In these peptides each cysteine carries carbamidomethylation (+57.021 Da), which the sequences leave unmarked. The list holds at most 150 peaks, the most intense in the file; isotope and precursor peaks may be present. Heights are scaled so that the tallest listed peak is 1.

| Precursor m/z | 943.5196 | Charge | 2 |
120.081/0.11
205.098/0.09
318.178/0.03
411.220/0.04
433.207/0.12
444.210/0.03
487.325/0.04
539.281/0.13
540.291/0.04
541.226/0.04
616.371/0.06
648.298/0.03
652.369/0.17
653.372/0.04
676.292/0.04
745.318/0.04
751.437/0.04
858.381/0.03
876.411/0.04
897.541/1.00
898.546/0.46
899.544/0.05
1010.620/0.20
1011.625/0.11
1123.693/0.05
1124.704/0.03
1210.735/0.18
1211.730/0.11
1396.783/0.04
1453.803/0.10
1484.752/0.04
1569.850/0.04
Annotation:
imm(F)	120.081
b2	205.098
b3	318.178
internal PALE	411.220
b4	433.207
y4	487.325
internal PALEQ	539.281
y5	616.371
a7	648.298
internal PALEQI	652.369
internal PALEQI 13C	653.372
b7	676.292
b8-H2O	745.318
b9-H2O	858.381
b9	876.411
y8	897.541
y8 13C	898.546
y8 13C2	899.544
y9	1010.620
y9 13C	1011.625
y10	1123.693
y10 13C	1124.704
y11	1210.735
y11 13C	1211.730
y13	1396.783
y14	1453.803
Possible peptides:
* FGLDGGESLIPALEQIVK | very high
Modified residues: none
Chemical formula: C86H140N20O27
Monoisotopic mass: 1885.0197 Da
Precursor error: +2.6 ppm
Explained intensity: 94%
Backbone bonds with an ion: 10 of 17
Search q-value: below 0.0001
From protein: 2-oxoglutarate dehydrogenase E1 component (sucA, Q57AX5)
Protein positions: 271-288
Taxon: Brucella abortus
Order not fixed by the main ion series: F1-G2, G6-E7, P11-L13, Q15-K18

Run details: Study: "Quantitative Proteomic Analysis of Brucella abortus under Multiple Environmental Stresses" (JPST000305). The sample analysed here came from Brucella abortus. Sample conditions: strain: 104-M; material: cells. Protein digestion was performed with trypsin. Instrument of acquisition: Q Exactive.